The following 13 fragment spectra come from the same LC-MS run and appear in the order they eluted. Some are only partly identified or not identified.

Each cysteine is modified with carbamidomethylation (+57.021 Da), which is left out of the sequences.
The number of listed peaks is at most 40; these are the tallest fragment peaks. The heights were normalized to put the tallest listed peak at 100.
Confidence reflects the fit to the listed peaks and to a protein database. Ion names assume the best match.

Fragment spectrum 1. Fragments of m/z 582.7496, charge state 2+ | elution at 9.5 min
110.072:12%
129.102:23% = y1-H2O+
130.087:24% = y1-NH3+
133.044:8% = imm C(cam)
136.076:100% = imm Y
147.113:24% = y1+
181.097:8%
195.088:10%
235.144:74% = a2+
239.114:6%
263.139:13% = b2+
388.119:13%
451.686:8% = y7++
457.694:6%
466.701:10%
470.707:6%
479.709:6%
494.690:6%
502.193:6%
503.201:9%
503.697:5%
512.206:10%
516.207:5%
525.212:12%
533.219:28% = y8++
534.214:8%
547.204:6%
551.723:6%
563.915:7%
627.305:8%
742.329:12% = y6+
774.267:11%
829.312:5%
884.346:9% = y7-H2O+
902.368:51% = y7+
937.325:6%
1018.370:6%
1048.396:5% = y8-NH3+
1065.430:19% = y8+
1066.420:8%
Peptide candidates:
1. VYCDQTTQK plus a sodium ion in place of a proton (+21.982 Da), site not determined | 90%
From protein: Fibrinogen beta chain (LOC106578170, A0A1S3NAJ7); Position in protein: 264-272; Measured neutral mass: 1163.485 Da

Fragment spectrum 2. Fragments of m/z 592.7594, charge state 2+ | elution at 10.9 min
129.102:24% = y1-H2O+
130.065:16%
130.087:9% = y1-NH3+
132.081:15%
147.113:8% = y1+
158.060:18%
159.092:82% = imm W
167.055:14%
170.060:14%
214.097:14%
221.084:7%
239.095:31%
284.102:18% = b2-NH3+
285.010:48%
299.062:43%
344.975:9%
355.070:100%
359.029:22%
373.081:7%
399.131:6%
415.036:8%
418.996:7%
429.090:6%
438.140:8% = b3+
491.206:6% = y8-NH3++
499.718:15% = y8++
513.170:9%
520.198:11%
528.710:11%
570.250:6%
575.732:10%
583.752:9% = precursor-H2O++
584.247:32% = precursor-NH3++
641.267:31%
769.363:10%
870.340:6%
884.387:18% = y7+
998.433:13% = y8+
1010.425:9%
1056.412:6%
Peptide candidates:
1. WNDKPCSQK with a sodium ion in place of a proton (+21.982 Da) (unlocalised) | 90%
From protein: Lectin (LOC106597314, A0A1S3QVR5); Position in protein: 158-166; Measured neutral mass: 1183.504 Da

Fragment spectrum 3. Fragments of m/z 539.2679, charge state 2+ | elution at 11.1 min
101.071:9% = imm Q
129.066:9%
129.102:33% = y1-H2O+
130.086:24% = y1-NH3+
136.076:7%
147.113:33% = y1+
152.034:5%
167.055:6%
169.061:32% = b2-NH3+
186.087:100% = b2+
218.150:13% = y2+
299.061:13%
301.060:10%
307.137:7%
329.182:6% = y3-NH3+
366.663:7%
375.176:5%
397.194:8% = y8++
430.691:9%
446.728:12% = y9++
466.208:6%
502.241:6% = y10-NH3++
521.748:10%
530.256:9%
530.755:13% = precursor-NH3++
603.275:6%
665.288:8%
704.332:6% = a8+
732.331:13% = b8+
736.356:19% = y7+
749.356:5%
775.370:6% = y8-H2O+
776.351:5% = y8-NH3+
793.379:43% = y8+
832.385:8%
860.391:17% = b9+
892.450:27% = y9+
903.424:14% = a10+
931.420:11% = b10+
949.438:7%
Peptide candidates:
1. GQVGPAAEQAK plus a sodium ion in place of a proton (+21.982 Da), site not determined | 90%
From protein: Apolipoprotein A-I (APOA1, B5XBH3); Position in protein: 236-246; Measured neutral mass: 1076.521 Da

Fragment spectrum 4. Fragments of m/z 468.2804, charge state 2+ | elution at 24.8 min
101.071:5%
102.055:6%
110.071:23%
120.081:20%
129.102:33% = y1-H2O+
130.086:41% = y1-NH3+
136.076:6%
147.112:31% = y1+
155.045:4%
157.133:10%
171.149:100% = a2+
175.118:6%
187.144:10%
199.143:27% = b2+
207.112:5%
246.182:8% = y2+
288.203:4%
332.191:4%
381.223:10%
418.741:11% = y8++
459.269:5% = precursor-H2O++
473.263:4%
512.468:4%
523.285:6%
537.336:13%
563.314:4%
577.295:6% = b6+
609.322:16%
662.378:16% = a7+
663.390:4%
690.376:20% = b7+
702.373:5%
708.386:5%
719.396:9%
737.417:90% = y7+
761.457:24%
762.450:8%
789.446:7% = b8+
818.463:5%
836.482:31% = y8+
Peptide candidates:
1. VVAEGVLVK with a sodium ion in place of a proton (+21.982 Da); the site is not settled | 90%
Measured neutral mass: 934.546 Da

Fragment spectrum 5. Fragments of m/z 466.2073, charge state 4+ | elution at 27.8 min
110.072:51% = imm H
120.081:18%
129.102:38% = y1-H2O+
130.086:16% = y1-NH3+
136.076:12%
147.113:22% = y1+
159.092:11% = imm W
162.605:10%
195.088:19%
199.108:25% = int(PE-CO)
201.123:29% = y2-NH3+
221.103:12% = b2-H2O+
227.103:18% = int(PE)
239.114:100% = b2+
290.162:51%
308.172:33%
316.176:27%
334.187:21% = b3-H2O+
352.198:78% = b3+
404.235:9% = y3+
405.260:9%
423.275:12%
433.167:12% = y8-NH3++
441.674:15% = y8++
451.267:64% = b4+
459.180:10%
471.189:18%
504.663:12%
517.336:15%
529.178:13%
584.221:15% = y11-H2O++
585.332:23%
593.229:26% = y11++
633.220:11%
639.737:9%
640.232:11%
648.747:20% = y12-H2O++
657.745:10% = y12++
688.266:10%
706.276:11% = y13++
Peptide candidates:
1. HTIVPESTDGNGPDWAK + a potassium ion in place of a proton (+37.956 Da) (site open) | 90%
Measured neutral mass: 1860.800 Da

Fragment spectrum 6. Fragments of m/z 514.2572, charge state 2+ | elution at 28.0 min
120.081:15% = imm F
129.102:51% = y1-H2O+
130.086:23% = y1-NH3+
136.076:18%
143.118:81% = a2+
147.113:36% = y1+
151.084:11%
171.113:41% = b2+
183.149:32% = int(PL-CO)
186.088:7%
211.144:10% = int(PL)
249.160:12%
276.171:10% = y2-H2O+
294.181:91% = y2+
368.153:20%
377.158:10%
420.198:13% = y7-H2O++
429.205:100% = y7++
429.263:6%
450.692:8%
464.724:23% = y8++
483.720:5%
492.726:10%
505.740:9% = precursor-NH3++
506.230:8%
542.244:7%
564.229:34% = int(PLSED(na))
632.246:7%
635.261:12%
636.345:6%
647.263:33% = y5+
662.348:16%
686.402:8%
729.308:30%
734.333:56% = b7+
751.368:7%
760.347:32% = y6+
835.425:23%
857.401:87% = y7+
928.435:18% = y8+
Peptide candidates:
1. VAPLSEDFK and a sodium ion in place of a proton (+21.982 Da), position not fixed by the fragments | 90%
Measured neutral mass: 1026.500 Da

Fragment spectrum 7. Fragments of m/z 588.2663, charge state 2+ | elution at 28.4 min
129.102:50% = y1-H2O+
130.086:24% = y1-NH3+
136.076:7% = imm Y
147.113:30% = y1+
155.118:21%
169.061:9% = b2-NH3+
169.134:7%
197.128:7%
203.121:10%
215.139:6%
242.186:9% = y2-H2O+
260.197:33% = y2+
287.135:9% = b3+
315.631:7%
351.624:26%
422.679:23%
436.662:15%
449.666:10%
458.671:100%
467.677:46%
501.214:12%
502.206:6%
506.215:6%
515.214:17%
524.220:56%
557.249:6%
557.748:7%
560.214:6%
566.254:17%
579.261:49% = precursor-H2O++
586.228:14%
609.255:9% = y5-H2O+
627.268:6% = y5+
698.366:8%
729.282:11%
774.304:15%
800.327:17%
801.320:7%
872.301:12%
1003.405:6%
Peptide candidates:
1. GQTVYDVDLK, carrying a calcium ion in place of two protons (+37.947 Da) at an undetermined site | 90%
From protein: Hemopexin (hpxa, A0A1S3PQV6); Position in protein: 373-382; Measured neutral mass: 1174.518 Da

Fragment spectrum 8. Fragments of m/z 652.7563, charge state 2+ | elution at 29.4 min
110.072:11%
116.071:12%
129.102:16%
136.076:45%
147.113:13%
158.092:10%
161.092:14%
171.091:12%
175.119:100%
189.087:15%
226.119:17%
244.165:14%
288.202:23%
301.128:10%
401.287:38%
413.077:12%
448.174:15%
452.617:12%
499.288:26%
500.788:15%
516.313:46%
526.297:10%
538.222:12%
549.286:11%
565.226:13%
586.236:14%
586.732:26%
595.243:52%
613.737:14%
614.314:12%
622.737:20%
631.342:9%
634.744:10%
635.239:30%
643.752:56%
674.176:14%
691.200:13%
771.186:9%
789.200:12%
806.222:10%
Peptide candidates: no reliable match
Measured neutral mass: 1303.498 Da

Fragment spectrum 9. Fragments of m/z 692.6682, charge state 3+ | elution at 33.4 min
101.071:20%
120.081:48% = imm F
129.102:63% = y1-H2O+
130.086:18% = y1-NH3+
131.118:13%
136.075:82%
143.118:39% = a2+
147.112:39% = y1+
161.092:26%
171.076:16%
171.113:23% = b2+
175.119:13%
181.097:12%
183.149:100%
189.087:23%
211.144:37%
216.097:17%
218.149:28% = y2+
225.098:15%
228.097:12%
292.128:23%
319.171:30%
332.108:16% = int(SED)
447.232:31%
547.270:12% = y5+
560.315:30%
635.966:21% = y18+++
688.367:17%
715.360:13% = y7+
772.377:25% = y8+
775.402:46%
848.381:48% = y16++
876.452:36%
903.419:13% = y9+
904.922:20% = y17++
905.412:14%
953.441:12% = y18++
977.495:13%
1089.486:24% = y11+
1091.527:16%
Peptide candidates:
1. VAPLSEDFKGQ(deam)MGPAAEEAK | 95%
Backbone bonds with an ion: 10 of 19; Measured neutral mass: 2074.983 Da

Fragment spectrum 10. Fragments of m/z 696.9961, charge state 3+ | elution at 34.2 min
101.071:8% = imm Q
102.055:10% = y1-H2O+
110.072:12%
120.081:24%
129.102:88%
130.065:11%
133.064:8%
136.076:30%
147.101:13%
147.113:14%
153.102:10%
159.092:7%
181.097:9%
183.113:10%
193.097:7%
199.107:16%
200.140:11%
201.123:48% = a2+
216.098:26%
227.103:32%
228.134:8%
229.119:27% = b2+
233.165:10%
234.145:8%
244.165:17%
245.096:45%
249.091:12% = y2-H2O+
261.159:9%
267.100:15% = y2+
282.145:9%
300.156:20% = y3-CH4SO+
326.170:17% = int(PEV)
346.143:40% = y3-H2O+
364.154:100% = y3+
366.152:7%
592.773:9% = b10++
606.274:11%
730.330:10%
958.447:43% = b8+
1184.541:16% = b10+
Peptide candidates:
1. VEDTDRLEPEVSQLNPM(ox)T | 90%
Backbone bonds with an ion: 5 of 17; From protein: Lectin (LOC106597314, A0A1S3QVR5); Position in protein: 182-199; Measured neutral mass: 2087.966 Da

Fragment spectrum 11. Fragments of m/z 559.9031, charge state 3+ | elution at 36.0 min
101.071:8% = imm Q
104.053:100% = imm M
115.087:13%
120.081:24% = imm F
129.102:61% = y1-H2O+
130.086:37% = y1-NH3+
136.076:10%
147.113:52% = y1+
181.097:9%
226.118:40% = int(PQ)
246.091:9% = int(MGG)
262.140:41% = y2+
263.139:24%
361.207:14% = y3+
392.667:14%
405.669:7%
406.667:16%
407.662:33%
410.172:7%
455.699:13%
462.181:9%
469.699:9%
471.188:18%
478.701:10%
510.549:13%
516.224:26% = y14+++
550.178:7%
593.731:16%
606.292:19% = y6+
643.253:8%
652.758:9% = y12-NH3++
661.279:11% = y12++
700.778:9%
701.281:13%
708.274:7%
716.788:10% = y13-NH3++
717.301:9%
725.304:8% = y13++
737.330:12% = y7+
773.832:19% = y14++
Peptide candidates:
1. MPQASFQEMGGMVDK with a sodium ion in place of a proton (+21.982 Da); the site is not settled | 90%
From protein: Albumin 1 (alb1, P21848); Position in protein: 241-255; Measured neutral mass: 1676.687 Da

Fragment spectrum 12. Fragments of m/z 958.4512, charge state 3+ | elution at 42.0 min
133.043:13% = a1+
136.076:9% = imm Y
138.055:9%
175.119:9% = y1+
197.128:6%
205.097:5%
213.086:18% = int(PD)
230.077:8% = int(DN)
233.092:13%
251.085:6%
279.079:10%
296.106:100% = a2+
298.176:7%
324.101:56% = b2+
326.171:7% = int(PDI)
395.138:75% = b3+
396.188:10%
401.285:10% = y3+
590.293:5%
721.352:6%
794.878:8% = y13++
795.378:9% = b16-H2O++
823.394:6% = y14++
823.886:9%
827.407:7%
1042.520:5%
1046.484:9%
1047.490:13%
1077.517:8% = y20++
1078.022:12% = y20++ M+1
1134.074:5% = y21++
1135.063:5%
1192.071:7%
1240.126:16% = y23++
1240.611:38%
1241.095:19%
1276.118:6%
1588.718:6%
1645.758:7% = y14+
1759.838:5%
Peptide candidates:
1. CYAPDIAN(-nh3)GAVIGPPKDNYNEDDILR | 35%
Measured neutral mass: 2872.332 Da

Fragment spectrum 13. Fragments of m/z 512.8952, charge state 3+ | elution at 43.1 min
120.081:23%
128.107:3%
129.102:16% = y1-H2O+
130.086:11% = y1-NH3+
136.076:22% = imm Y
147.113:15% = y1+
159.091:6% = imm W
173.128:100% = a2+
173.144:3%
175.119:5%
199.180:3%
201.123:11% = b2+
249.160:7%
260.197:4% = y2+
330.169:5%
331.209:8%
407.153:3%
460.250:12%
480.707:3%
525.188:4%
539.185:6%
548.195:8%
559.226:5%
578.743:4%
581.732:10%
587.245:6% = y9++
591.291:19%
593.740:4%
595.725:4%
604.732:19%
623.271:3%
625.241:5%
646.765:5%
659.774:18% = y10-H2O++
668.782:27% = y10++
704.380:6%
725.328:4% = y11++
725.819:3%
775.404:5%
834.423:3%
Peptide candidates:
1. SLYITEGWECIK with a calcium ion in place of two protons (+37.947 Da) (unlocalised) | 40%
Measured neutral mass: 1535.664 Da

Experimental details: Derived from Salmo salar. Serum diluted in Tris/SDS buffer, reduced with DTT, FASP clean-up, iodoacetamide alkylation, trypsin digestion, C18 StageTip desalting; 60 min C18 nanoLC gradient, Q Exactive data-dependent top-12 HCD, label-free. Sample conditions: material: blood serum. Protease for the digest: trypsin. Mass spectrometer: Q Exactive. Fragmentation method: HCD.